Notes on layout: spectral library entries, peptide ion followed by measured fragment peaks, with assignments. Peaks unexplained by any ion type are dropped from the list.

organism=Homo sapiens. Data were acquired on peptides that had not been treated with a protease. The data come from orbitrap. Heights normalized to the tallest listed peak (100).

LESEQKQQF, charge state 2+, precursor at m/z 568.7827
84.04 18 immonium E-H2O
84.08 25 immonium K-NH3
86.10 82 immonium L/I
101.07 21 immonium Q
102.06 11 immonium E
120.08 20 immonium F
166.09 15 y1
189.09 7 int. ES-CO
199.07 5 int. ES-H2O
215.14 100 a2
217.08 11 int. ES
243.13 59 b2
257.16 10 int. QK
276.13 8 y2-H2O
277.12 12 y2-NH3
294.15 5 y2
330.17 7 b3
345.14 13 int. SEQ
385.22 5 int. QKQ
404.19 6 y3-H2O
473.23 7 int. SEQK
550.30 21 y4
661.33 10 y5-NH3
678.36 14 y5
807.40 6 y6
843.42 11 b7
877.41 15 y7-NH3
894.43 59 y7
1023.47 9 y8
Probability correct: 99%

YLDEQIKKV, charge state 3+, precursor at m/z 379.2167
84.04 3 immonium E-H2O
84.08 10 immonium K-NH3
86.10 63 immonium L/I
102.06 5 immonium E
136.08 100 immonium Y
201.12 13 int. LD-CO
217.08 9 int. DE-CO
229.12 5 int. LD
245.08 7 int. DE
246.18 8 y2
249.16 26 a2
257.20 5 int. KK
277.15 2 b2
373.14 8 int. DEQ
374.28 6 y3
421.73 3 y7-NH3 2+
486.22 6 int. LDEQ
487.36 6 y4
615.42 3 y5
726.45 14 y6-H2O
744.46 11 y6
859.49 46 y7
972.57 34 y8
Probability correct: 99%

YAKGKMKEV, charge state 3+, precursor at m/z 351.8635
136.08 100 immonium Y
207.11 9 a2
229.12 6 y2-H2O
235.11 1 b2
314.22 2 int. KGK
317.16 3 int. GKM
375.22 6 y3
385.26 2 int. AKGK
389.19 4 int. MKE
401.73 3 y7-NH3 2+
404.23 2 b7 2+
410.24 5 y7 2+
506.26 5 y4
634.36 1 y5
673.37 3 y6-H2O
691.38 15 y6
819.47 1 y7
Probability correct: 99%

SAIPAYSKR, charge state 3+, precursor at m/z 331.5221
131.08 41 a2
136.08 14 immonium Y
141.10 26 int. PA-CO
159.08 13 b2
169.10 18 int. PA
175.12 24 y1
216.13 4 int. SK
277.16 7 y4 2+
286.19 3 y2-NH3
303.21 4 y2
312.68 3 y5 2+
352.20 2 y6-H2O 2+
373.22 4 y3-NH3
390.25 16 y3
419.19 1 int. PAYS
536.28 4 y4-NH3
553.31 67 y4
606.34 2 y5-H2O
607.32 6 y5-NH3
624.35 100 y5
704.38 2 y6-NH3
721.40 98 y6
Probability correct: 99%